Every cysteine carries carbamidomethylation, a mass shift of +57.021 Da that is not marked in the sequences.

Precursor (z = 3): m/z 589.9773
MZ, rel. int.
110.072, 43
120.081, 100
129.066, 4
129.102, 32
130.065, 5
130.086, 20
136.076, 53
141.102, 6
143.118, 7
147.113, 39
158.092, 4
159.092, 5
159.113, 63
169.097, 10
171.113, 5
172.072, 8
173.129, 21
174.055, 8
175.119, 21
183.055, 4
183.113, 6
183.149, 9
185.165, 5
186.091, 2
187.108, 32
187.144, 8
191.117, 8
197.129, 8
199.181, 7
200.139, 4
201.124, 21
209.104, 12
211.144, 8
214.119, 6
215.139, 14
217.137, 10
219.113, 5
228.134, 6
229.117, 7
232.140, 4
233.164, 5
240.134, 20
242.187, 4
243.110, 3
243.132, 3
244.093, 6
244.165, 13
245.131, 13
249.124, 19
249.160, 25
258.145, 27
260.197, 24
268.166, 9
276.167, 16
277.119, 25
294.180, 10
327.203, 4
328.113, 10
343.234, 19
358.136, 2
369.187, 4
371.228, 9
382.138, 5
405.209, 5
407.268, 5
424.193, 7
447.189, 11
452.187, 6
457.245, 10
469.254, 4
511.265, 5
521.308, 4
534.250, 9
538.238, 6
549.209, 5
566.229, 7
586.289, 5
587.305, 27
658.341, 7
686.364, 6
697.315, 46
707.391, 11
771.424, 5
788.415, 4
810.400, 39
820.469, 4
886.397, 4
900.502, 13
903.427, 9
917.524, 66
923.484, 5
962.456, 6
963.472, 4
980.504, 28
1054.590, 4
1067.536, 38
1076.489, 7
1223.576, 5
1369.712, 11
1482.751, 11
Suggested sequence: VSVNGADAHPLWNFLK
Estimated probability: 99%
Intensity explained: 42%
Bonds covered: 11 of 15
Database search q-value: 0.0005
From protein: Glutathione peroxidase (SFRICE_010899, A0A2H1VS44)
Position in protein: 656-671
Precursor neutral mass: 1766.910 Da
Peak assignments: y(1) at 147.11, y(2) at 260.20, y(3) at 407.27, y(4) at 521.31, y(5) at 707.39, y(6) at 820.47, y(7) at 917.52, y(8) at 1054.59, y(13) at 1482.75, b(2) at 187.11, b(5) at 457.25, y(1)-H2O at 129.10, y(1)-NH3 at 130.09, y(2)-H2O at 242.19, y(7)-NH3 at 900.50, b(2)-H2O at 169.10, b(3)-H2O at 268.17, b(8)-NH3 at 697.32, a(2) at 159.11, internal NGA at 243.11, internal GAD at 244.09, internal NGAD at 358.14, internal PLWN at 511.27, internal PLWNFL at 771.42, immonium H at 110.07, immonium F at 120.08, immonium W at 159.09

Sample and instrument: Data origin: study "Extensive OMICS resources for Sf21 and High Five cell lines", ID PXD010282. The study covers Spodoptera frugiperda and Trichoplusia ni. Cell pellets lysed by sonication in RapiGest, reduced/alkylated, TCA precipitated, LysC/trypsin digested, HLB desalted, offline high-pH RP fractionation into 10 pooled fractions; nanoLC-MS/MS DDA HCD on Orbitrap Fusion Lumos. Experimental condition: strain: Sf21; material: cells; extract: tryptic peptides, high pH reversed-phase prefractionated; method: MaxQuant Andromeda peak list, HCD FTMS. Digest: trypsin. Fragments with a clear isotope pattern were recalculated as singly charged ions.